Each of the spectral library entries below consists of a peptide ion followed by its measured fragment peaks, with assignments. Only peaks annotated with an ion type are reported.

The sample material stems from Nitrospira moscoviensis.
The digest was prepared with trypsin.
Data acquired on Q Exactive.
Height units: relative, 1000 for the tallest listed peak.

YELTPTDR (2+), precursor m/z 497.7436
70.066   185 = imm. P
74.060   136 = imm. T
84.045   146 = imm. E-H2O
86.097   1000 = imm. L/I
88.039   131 = imm. D
102.055   62 = imm. E
112.087   54 = imm. R-NH3
136.075   612 = imm. Y
175.119   219 = y(1)
265.117   115 = a(2)
293.111   83 = b(2)
488.243   74 = y(4)
589.291   39 = y(5)
702.370   55 = y(6)
Chance of being right: 95%

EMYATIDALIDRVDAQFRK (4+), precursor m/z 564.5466
233.096   545 = a(2)
243.080   92 = b(2)-H2O
261.091   217 = b(2)
286.141   235 = int(VDA)
300.157   196 = int(IDA)
318.146   186 = int(YAT-H2O)
330.167   117 = int(TID)
336.155   100 = int(YAT)
406.143   314 = b(3)-H2O
510.293   346 = y(8)++
567.806   162 = y(9)++
578.230   90 = b(5)-H2O
624.347   551 = y(10)++
649.380   428 = y(5)
680.891   333 = y(11)++
716.409   539 = y(12)++
764.406   84 = y(6)
765.409   235 = y(13)-NH3++
773.922   1000 = y(13)++
830.470   215 = y(14)++
880.988   169 = y(15)++
Chance of being right: 99%

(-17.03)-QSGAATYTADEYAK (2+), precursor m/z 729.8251
101.072   76 = imm. Q
129.103   455 = y(1)-H2O
130.087   213 = y(1)-NH3
136.076   430 = imm. Y
145.098   56 = int(AT-CO)
147.113   249 = y(1)
155.082   64 = int(AT-H2O)
173.092   188 = int(AT)
181.062   85 = b(2)-H2O
199.073   61 = b(2)
200.140   225 = y(2)-H2O
218.151   247 = y(2)
228.100   75 = a(3)
237.125   96 = int(TY-CO)
245.078   73 = int(DE)
256.093   144 = b(3)
265.120   93 = int(TY)
288.121   85 = int(TAD)
299.136   733 = a(4)
316.117   78 = int(ADE)
327.130   1000 = b(4)
370.174   61 = a(5)
381.214   247 = y(3)
398.167   252 = b(5)
408.143   60 = int(DEY)
417.164   67 = int(TADE)
481.205   301 = b(6)-H2O
492.249   62 = y(4)-H2O
499.218   199 = b(6)
510.257   136 = y(4)
625.282   152 = y(5)
696.324   183 = y(6)
779.357   55 = y(7)-H2O
797.367   321 = y(7)
960.433   322 = y(8)
1061.481   176 = y(9)
1114.507   57 = y(10)-H2O
Chance of being right: 99%

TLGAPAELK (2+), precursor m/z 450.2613
70.066   101 = imm. P
74.060   90 = a(1)
84.045   39 = imm. E-H2O
84.081   73 = imm. K-NH3
86.097   288 = imm. L/I
102.055   12 = imm. E
129.102   110 = y(1)-H2O
130.086   34 = y(1)-NH3
141.102   23 = int(AP-CO)
143.117   47 = int(LG-CO)
147.112   66 = y(1)
169.096   61 = int(AP)
171.112   25 = int(LG)
187.143   1000 = a(2)
197.128   13 = b(2)-H2O
215.138   122 = b(2)
226.118   20 = int(GAP)
242.186   12 = y(2)-H2O
254.148   10 = b(3)-H2O
260.195   80 = y(2)
272.159   61 = b(3)
279.167   17 = y(5)++
297.154   14 = int(GAPA)
298.138   160 = int(PAE)
371.229   26 = y(3)-H2O
389.238   33 = y(3)
411.222   62 = int(PAEL)
460.273   12 = y(4)
511.283   17 = b(6)
557.326   179 = y(5)
628.359   23 = y(6)
685.385   178 = y(7)
Chance of being right: 99%

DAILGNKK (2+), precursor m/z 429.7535
84.081   53 = imm. K-NH3
86.097   1000 = imm. L/I
87.056   15 = imm. N
88.039   17 = a(1)
129.102   187 = y(1)-H2O
130.086   14 = y(1)-NH3
147.112   32 = y(1)
157.132   37 = int(AI-CO)
159.076   258 = a(2)
171.112   10 = int(LG)
185.128   15 = int(AI)
187.070   198 = b(2)
199.179   57 = int(IL-CO)
227.174   25 = int(IL)
243.144   41 = int(NK)
257.195   11 = y(2)-H2O
272.159   35 = a(3)
275.206   48 = y(2)
280.181   22 = y(5)++
285.155   34 = int(LGN)
300.154   88 = b(3)
336.722   33 = y(6)++
372.223   10 = y(3)-NH3
389.246   20 = y(3)
413.249   23 = int(LGNK)
446.270   196 = y(4)
542.332   20 = y(5)-NH3
559.354   273 = y(5)
672.436   55 = y(6)
Chance of being right: 99%

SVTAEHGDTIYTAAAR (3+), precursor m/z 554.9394
136.075   686 = imm. Y
145.096   92 = int(TA-CO)
158.092   75 = y(1)-NH3
159.112   1000 = a(2)
173.091   121 = int(TA)
175.118   574 = y(1)
187.107   218 = b(2)
195.087   45 = int(HG)
229.129   67 = y(2)-NH3
246.156   62 = y(2)
249.097   59 = int(EH-H2O)
267.108   54 = int(EH)
300.167   59 = y(3)-NH3
310.113   59 = int(HGD)
317.192   110 = y(3)
388.228   307 = y(4)
489.276   471 = y(5)
588.292   132 = y(11)++
634.326   54 = y(6)-H2O
652.338   523 = y(6)
738.856   86 = y(14)++
797.344   78 = b(8)
866.464   56 = y(8)
880.380   132 = b(9)-H2O
898.381   160 = b(9)
981.489   62 = y(9)
993.459   46 = b(10)-H2O
1038.516   215 = y(10)
Chance of being right: 99%